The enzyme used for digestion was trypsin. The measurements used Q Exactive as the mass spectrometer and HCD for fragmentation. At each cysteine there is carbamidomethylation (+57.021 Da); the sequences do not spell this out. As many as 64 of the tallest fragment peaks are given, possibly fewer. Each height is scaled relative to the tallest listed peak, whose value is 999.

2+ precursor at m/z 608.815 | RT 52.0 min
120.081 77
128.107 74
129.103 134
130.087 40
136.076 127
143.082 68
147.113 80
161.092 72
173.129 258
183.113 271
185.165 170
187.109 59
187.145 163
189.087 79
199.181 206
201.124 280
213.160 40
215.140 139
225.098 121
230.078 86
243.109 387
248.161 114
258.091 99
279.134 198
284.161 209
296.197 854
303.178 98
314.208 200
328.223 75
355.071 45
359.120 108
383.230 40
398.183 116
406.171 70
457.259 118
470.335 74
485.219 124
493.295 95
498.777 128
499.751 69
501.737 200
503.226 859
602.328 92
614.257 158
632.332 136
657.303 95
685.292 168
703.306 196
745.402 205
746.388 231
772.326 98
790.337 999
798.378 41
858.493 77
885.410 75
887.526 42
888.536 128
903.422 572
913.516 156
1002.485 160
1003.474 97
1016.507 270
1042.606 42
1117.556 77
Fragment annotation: y7 (790.34), y4 (503.23), b3-H2O (296.20), y8 (903.42), y2 (243.11), b2 (201.12), b2-H2O (183.11), y9 (1016.51), a2 (173.13), b3 (314.21), y6 (703.31), y6-H2O (685.29), internal TL-CO (187.15), y5-H2O (614.26), internal TL (215.14), imm(Y) (136.08), y4-H2O (485.22), y2-H2O (225.10), internal PYH (398.18), y7-H2O (772.33), y10 (1117.56), internal TLL (328.22), y8-H2O (885.41), y3 (406.17), y9-H2O^2 (499.75)
Call: VTLLSAEPYHS (99%)
Modified residues: none | Formula: C55H85N13O18 | Calculated mass: 1215.6136 Da | Measured neutral mass: 1215.615 Da | Stretches of unproven order: A6-E7, H10-S11